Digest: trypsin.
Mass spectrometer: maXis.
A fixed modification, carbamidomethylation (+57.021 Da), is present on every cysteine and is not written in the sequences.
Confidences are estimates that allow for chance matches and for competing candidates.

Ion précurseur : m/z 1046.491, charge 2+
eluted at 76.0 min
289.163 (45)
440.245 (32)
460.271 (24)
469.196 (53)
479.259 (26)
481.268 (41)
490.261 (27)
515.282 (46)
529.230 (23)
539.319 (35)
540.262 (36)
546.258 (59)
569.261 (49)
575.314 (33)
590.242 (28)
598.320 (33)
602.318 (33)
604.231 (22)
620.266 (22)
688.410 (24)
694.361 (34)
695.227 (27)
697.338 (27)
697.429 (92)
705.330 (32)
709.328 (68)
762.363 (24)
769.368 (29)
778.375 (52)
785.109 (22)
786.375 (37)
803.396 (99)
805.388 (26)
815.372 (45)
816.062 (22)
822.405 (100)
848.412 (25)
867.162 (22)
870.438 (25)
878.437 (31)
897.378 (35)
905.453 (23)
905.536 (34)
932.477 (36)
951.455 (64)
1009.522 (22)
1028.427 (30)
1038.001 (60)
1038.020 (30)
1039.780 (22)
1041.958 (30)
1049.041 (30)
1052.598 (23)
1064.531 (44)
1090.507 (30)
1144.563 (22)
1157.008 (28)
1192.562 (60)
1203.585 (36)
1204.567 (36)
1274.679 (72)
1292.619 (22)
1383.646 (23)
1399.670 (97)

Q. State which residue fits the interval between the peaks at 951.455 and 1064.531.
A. The step is 113.076; leucine or isoleucine (L/I) has residue mass 113.084 and matches it.

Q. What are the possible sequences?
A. [Gln->pyro-Glu]-QLEDVSNQMLELYEQNR 99%

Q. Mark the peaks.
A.
289.163: y2
546.258: y4
709.328: y5
822.405: y6
951.455: y7
1064.531: y8
469.196: b4
897.378: b8
1028.427: b9
1383.646: b12
529.230: y4-NH3
805.388: y6-NH3
803.396: y13-H2O++